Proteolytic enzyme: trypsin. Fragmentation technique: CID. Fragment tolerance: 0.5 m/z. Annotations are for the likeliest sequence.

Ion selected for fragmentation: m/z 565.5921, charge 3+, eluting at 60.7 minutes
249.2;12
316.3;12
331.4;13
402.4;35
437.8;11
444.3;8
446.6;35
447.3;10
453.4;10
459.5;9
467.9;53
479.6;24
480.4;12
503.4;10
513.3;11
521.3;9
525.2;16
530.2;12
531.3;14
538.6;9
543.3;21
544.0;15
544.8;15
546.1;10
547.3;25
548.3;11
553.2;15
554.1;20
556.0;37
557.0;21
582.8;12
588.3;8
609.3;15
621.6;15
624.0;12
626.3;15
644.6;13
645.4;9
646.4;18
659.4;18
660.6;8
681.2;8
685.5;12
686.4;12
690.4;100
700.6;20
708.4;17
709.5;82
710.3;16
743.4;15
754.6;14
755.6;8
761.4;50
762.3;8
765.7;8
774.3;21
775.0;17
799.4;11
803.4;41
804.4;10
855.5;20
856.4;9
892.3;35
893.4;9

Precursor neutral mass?
By the relation M = (m/z − 1.00728) × 3, M is 1693.754 Da.

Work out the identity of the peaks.
b11++ or b5+ at 690.4; b7++ at 467.9; y7+ at 761.4; b6+ at 803.4; b6++ at 402.4; y8+ at 892.3; y8++ at 446.6; b13++ at 774.3; b4+ at 543.3; y6+ at 646.4; b8++ or b4-H2O+ at 525.2; b10++ at 626.3; y5+ at 531.3; y3+ at 316.3; b9++ at 582.8; y5-H2O+ at 513.3; b6+ isotope at 804.4; y9++ at 503.4; y8+ isotope at 893.4; y7+ isotope at 762.3; y4+ at 444.3; b11-H2O++ at 681.2

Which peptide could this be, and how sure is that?
REEQFLMDDSKPAE (0.99)

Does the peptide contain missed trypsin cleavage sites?
After R1; 1 in total.

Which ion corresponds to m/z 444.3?
You are looking at y4+ at m/z 444.3, which corresponds to the last 4 residues (KPAE), charge 1+.